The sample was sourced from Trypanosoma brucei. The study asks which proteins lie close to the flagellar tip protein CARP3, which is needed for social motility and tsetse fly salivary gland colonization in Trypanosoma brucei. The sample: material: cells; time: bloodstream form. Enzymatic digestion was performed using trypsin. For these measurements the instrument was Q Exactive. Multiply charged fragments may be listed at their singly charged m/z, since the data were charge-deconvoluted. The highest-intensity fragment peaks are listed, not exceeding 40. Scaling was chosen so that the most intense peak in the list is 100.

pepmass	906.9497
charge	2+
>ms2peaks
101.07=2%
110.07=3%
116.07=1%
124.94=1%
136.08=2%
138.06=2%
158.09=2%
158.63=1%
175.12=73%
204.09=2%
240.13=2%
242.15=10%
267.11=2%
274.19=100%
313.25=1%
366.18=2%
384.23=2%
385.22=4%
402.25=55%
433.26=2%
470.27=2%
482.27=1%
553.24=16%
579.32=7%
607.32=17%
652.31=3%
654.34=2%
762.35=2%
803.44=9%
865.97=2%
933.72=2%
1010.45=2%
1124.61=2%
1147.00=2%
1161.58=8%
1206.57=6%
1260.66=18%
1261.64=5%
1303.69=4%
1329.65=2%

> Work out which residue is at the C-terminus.
It is arginine (R).

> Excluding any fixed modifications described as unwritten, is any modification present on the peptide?
Yes. Reportable: trioxidation on C12.

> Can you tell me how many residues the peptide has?
15 residues long.

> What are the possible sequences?
1. LQVEHPVTEQVC[Trioxidation]QVR (strong)

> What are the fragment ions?
274.19 = y2 | 175.12 = y1 | 402.25 = y3 | 1260.66 = b11 | 607.32 = b5 | 553.24 = y4 | 242.15 = b2 | 803.44 = b7 | 1161.58 = b10 | 579.32 = a5 | 1206.57 = y10 | 385.22 = y3-NH3 | 652.31 = y5 | 110.07 = immonium H | 101.07 = immonium Q | 1010.45 = y8 | 654.34 = internal PVTEQV | 366.18 = internal VEH | 158.09 = y1-NH3 | 384.23 = y3-H2O | 470.27 = b4 | 267.11 = internal EH